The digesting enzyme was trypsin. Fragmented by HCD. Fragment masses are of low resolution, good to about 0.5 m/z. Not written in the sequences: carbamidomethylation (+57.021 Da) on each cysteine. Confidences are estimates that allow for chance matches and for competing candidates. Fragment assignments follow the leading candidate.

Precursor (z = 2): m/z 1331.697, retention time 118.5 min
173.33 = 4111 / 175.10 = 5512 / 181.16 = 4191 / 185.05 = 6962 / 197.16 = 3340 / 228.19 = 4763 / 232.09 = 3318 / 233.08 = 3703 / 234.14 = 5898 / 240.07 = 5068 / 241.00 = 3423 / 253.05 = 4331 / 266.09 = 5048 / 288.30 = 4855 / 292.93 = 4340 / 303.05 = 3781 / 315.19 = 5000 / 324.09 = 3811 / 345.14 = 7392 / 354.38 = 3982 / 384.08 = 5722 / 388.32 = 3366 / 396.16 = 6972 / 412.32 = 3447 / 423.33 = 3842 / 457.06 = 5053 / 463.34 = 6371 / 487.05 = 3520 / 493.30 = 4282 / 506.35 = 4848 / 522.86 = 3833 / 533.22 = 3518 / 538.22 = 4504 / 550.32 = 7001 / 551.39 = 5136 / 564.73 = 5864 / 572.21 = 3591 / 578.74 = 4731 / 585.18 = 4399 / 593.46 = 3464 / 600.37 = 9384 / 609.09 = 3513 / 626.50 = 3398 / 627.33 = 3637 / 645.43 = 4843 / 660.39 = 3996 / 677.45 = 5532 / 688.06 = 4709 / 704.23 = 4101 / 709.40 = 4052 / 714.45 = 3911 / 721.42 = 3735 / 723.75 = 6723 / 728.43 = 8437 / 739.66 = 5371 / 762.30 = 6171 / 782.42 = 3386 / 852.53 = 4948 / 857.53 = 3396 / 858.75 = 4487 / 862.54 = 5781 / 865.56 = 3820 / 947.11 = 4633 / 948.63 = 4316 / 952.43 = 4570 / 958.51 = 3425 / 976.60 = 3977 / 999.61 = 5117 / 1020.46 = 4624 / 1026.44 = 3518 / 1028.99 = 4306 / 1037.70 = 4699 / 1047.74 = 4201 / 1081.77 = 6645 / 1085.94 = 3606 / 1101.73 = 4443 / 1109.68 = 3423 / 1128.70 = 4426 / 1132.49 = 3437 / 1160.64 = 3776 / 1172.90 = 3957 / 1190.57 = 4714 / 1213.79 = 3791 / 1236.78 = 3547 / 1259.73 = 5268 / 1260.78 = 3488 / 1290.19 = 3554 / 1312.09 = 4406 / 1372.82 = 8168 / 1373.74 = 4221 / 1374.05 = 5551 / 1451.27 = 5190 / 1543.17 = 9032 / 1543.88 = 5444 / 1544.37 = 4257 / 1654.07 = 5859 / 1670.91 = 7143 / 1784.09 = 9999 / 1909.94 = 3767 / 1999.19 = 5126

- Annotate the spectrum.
  * 175.10 = y(1)
* 288.30 = y(2)
* 324.09 = b(2)
* 423.33 = b(3)
* 533.22 = b(4)-H2O
* 600.37 = y(5)
* 728.43 = y(6)
* 857.53 = y(7)
* 1259.73 = y(11)
* 1260.78 = y(11) M+1
* 1372.82 = y(12)
* 1373.74 = y(12) M+1
* 1670.91 = y(15)
* 1784.09 = y(16)
* 1999.19 = y(18)

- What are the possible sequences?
  YCVQLSQIQGLISSVEEQLAQLR
P(correct): 99%

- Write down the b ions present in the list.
  b2 and b3.

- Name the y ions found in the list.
  y1, y2, y5, y6, y7, y11, y12, y15, y16 and y18.

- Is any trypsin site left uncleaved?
  Missed cleavages: none.